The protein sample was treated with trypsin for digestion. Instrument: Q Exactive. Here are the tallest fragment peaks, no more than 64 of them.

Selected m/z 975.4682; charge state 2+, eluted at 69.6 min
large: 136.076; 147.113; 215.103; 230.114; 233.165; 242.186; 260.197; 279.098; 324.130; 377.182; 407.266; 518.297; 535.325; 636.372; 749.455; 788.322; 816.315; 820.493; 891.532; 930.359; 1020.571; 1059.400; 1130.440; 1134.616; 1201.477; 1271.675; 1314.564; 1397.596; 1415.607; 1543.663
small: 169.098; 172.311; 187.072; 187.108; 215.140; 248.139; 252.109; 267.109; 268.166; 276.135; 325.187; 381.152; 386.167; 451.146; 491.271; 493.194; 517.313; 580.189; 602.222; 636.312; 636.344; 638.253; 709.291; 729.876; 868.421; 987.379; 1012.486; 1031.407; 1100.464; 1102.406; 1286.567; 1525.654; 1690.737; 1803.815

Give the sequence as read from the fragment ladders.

The precursor m/z of 975.4682 at charge 2+ translates to a neutral mass of 1948.922 Da.

y series | from C-terminus | start H2O + H+ (19.018):
y1 147.113: +128.095 = K
y2 260.197: +113.084 = L/I
y3 407.266: +147.069 = F
y4 535.325: +128.059 = Q
y5 636.372: +101.047 = T
y6 749.455: +113.083 = L/I
y7 820.493: +71.038 = A
y8 891.532: +71.039 = A
y9 1020.571: +129.039 = E
y10 1134.616: +114.045 = N
y11 1271.675: +137.059 = H
Subtract the last y ion from the whole peptide (MH+): 678.25 = a stretch of undetermined residues

With a proton (1.007) as the starting point, the b ladder from the N-terminus reads:
b2 215.103: +214.096 = a gap, perhaps D + V
b4 493.194: +278.091 = a gap, perhaps D + Y, or F + M, or M + M(+15.99)
b? 816.315: +323.121 = a gap, perhaps H + W
b? 930.359: +114.044 = N
b? 1059.400: +129.041 = E
b? 1130.440: +71.040 = A
b? 1201.477: +71.037 = A
b? 1314.564: +113.087 = L/I
b? 1415.607: +101.043 = T
b? 1543.663: +128.056 = Q
b? 1690.737: +147.074 = F
b? 1803.815: +113.078 = L/I
Going from the last b ion to the whole peptide (MH+ minus water): 128.10 = K

From b 493.194, y 1271.675 and the neutral mass: 186.07 = a gap, perhaps W, or A + D, or E + G

Reading, N- to C-terminus: [214.096 Da][278.091 Da][186.07 Da]HNEAALTQFLK (unresolved stretches are given as masses). L = Leu or Ile.

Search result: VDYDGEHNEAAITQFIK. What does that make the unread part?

VD weighs 214.095, for the gap of 214.096.
YD weighs 278.090, for the gap of 278.091.
GE weighs 186.064, for the gap of 186.07.
Whole peptide: calculated 1948.917 Da, measured 1948.922.

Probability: 0.99
Peak annotations: 136.08 -> Y immonium; 147.11 -> y1; 187.07 -> int(GE); 187.11 -> a2; 215.10 -> b2; 215.14 -> int(IT); 230.11 -> int(TQ); 242.19 -> y2-H2O; 248.14 -> int(QF-CO); 252.11 -> int(HN); 260.20 -> y2; 267.11 -> int(EH); 276.14 -> int(QF); 279.10 -> int(DY); 324.13 -> int(GEH); 377.18 -> int(TQF); 381.15 -> int(EHN); 386.17 -> int(NEAA); 407.27 -> y3; 451.15 -> int(DYDG); 493.19 -> b4; 517.31 -> y4-H2O; 518.30 -> y4-NH3; 535.33 -> y4; 636.34 -> y11++; 636.37 -> y5; 749.46 -> y6; 788.32 -> a7; 816.32 -> b7; 820.49 -> y7; 868.42 -> y15++; 891.53 -> y8; 930.36 -> b8; 1020.57 -> y9; 1031.41 -> a9; 1059.40 -> b9; 1130.44 -> b10; 1134.62 -> y10; 1201.48 -> b11; 1271.68 -> y11; 1286.57 -> a12; 1314.56 -> b12; 1397.60 -> b13-H2O; 1415.61 -> b13; 1525.65 -> b14-H2O; 1543.66 -> b14; 1690.74 -> b15; 1803.82 -> b16